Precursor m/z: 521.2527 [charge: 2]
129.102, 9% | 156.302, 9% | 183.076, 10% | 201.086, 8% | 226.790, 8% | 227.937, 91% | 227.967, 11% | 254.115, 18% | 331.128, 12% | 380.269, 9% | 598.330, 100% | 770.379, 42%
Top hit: (ac)-ASAGDPTAGPR [90%]
Monoisotopic mass: 1040.4887 Da; Explained intensity: 54%; Order not shown by the fragments: A1-S2, G4-D5, P6-R11
Interpreted peaks: {"b2-H2O": 183.076, "b2": 201.086, "b3-H2O": 254.115, "y6": 598.330, "y8": 770.379}

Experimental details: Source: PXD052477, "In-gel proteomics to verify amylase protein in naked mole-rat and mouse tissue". Species listed for the study: Mus musculus and Heterocephalus glaber. Sample details: extract: in-gel tryptic digest. The digest was prepared with trypsin. MS instrument: Orbitrap Exploris 480 | fragmentation: HCD.